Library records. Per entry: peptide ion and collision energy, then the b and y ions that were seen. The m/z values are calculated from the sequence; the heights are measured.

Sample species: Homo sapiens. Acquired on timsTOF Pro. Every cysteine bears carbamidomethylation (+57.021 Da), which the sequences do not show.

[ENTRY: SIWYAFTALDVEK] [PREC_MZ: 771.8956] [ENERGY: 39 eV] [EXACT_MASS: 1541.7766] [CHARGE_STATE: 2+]
m/z (Th)            relative abundance  Ion
375.224             100.0               y(3)+
775.420             82.8                y(7)+
621.303             66.7                b(5)+
490.251             60.5                y(4)+
922.488             56.7                y(8)+
674.372             55.0                y(6)+
387.203             50.5                b(3)+
550.266             44.4                b(4)+
1342.668            41.1                y(11)+
603.335             37.2                y(5)+
993.525             31.1                y(9)+
869.419             21.7                b(7)+
1156.589            15.0                y(10)+

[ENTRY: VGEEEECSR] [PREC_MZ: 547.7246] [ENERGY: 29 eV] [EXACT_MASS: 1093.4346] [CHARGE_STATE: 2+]
m/z (Th)            relative abundance  Ion
680.267             100.0               y(5)+
995.373             66.7                y(8)+
262.151             53.8                y(2)+
809.309             38.2                y(6)+
938.352             30.1                y(7)+
551.224             29.0                y(4)+
422.182             23.7                y(3)+

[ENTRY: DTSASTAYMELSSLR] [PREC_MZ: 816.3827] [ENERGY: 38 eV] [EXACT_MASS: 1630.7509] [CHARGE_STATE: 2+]
m/z (Th)            relative abundance  Ion
835.434             100.0               y(7)+
998.498             79.5                y(8)+
375.235             33.3                y(3)+
1170.582            33.3                y(10)+
1069.535            28.2                y(9)+
575.351             26.3                y(5)+
704.394             18.6                y(6)+
1257.614            5.8                 y(11)+
1415.683            5.8                 y(13)+

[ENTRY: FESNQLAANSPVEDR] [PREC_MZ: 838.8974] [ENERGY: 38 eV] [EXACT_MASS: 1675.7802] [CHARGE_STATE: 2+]
m/z (Th)            relative abundance  Ion
615.310             100.0               y(5)+
887.422             89.4                y(8)+
1159.538            83.1                b(11)+
958.459             51.3                y(9)+
702.342             48.8                y(6)+
719.336             48.8                b(6)+
790.373             45.6                b(7)+
364.150             43.8                b(3)+
1071.543            42.5                y(10)+
975.453             40.6                b(9)+
816.385             40.0                y(7)+
1258.606            39.4                b(12)+
419.188             38.7                y(3)+
1062.485            31.9                b(10)+
1199.601            30.6                y(11)+
518.257             28.1                y(4)+
606.252             23.8                b(5)+
1400.676            14.4                y(13)+
1529.719            5.6                 y(14)+

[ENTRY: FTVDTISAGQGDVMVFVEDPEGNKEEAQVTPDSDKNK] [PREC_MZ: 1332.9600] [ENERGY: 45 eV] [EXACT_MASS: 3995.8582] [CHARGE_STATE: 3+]
m/z (Th)            relative abundance  Ion
1333.618            100.0               b(25)++
993.474             41.4                y(18)++
1331.644            32.0                y(12)+
1617.249            30.4                y(30)++
463.219             27.8                b(4)+
1115.509            26.5                y(20)++
803.389             26.2                y(7)+
1202.601            24.0                y(11)+

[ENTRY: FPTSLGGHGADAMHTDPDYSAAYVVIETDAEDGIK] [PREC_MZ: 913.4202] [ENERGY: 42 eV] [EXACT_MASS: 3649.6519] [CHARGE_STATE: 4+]
m/z (Th)            relative abundance  Ion
904.389             100.0               b(18)++
1100.474            80.2                b(22)++
848.400             79.0                y(8)+
747.352             78.4                y(7)+
798.349             76.6                b(16)++
985.921             73.4                b(19)++
1231.540            63.6                b(24)++
1189.595            62.4                y(11)+
797.394             56.2                b(8)+
797.404             49.4                y(15)++
1451.726            48.8                y(13)+
1064.955            45.7                b(21)++
1182.005            44.4                b(23)++
726.367             43.2                y(13)++
632.325             42.0                y(6)+
546.292             39.5                b(5)+
1090.526            31.5                y(10)+
1288.663            15.4                y(12)+
977.442             5.6                 y(9)+

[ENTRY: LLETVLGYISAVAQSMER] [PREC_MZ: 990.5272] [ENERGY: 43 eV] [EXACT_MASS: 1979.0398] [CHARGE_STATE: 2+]
m/z (Th)            relative abundance  Ion
1091.551            100.0               y(10)+
522.234             91.6                y(4)+
556.334             90.7                b(5)+
721.330             83.2                y(6)+
457.266             81.3                b(4)+
1424.720            78.5                y(13)+
650.293             77.6                y(5)+
1254.615            73.8                y(11)+
669.418             66.4                b(6)+
891.435             66.4                y(8)+
1311.636            65.4                y(12)+
356.218             61.7                b(3)+
1259.725            60.7                b(12)+
726.440             55.1                b(7)+
1002.587            53.3                b(9)+
820.398             52.3                y(7)+
978.467             46.7                y(9)+

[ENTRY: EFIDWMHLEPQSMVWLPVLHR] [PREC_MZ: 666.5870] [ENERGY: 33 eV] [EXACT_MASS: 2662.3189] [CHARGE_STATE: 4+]
m/z (Th)            relative abundance  Ion
757.343             100.0               b(12)++
425.262             47.6                y(3)+
734.467             46.0                y(6)+
524.330             44.4                y(4)+
920.547             42.8                y(7)+
1201.535            41.3                b(9)+
959.408             39.7                b(7)+
1176.581            37.3                b(19)++
621.383             36.5                y(5)+

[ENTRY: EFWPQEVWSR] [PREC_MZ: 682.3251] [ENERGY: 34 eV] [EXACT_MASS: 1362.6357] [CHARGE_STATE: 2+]
m/z (Th)            relative abundance  Ion
901.453             100.0               y(7)+
547.299             56.7                y(4)+
804.400             47.2                y(6)+
277.118             46.6                b(2)+
448.230             43.8                y(3)+
463.198             43.8                b(3)+
676.341             37.1                y(5)+
817.352             37.1                b(6)+
1087.532            20.2                y(8)+
560.250             12.4                b(4)+